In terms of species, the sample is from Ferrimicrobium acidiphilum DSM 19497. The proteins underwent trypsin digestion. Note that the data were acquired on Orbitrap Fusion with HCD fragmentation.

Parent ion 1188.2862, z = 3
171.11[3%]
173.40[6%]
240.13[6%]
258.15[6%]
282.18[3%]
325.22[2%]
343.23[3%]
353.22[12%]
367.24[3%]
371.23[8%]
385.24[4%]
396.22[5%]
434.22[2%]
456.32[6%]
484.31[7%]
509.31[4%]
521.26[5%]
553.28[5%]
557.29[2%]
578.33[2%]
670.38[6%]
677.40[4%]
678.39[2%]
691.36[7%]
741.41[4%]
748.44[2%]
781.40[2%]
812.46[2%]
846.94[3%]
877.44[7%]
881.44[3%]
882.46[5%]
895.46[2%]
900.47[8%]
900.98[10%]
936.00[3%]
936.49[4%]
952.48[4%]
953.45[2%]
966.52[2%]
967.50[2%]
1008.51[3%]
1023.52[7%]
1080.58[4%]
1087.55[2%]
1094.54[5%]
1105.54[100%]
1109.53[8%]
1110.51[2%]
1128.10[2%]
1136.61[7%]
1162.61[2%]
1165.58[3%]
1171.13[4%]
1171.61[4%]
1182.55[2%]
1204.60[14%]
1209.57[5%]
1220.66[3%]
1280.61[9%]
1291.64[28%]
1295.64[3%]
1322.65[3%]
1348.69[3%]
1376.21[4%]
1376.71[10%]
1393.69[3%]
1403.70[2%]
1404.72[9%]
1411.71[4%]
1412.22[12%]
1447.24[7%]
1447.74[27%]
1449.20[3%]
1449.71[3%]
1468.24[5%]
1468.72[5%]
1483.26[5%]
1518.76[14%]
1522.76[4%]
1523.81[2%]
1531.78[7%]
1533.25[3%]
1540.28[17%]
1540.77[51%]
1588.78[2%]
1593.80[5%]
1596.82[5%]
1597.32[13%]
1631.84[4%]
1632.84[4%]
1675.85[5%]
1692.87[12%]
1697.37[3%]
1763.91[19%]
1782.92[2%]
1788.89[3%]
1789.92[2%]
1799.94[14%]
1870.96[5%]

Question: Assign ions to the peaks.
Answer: {"y4": 434.22, "y5 +S": 521.26, "y7 +GL": 691.36, "y8 +W": 877.44, "y10 +PM": 1105.54, "y11 +V": 1204.60, "y12 +S": 1291.64, "y13 +L": 1404.72, "y14 +N": 1518.76, "y15 +L": 1631.84, "y17 +PA": 1799.94, "y17++": 900.47, "y18 +A": 1870.96, "y18++": 936.00, "y27++": 1376.21, "y28++ +A": 1411.71, "y29++ +A": 1447.24, "y31++ +N(deam)A": 1540.28, "y32++ +L": 1596.82, "b2 +AV": 171.11, "b3 +S": 258.15, "b4 +L": 371.23, "b5 +L": 484.31, "b7 +N(deam)A": 670.38, "b8 +A": 741.41, "b9 +A": 812.46, "b17": 1593.80, "b18 +V": 1692.87, "b18++": 846.94, "b19 +A": 1763.91, "b19++": 882.46, "b21++ +PA": 966.52, "b24++ +LNL": 1136.61, "y17-NH3": 1782.92, "y31-NH3++": 1531.78, "b3-H2O": 240.13, "b4-H2O": 353.22, "b12-NH3": 1023.52, "b18-NH3": 1675.85, "b24-NH3++": 1128.10, "b25-H2O++": 1171.13, "b25-NH3++": 1171.61, "b26-H2O++": 1220.66, "a4": 343.23, "a5": 456.32, "internal PAL": 282.18, "internal PALN": 396.22, "internal PALNL": 509.31, "y17++ 13C": 900.98, "y27++ 13C": 1376.71, "y28++ 13C": 1412.22, "y31++ 13C": 1540.77, "y32++ 13C": 1597.32, "y15 13C": 1632.84}

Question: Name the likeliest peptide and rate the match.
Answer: AVSLLN(deam)AAAGNGIAHTMVAPALNLSVPMWGLSGTEK (85%)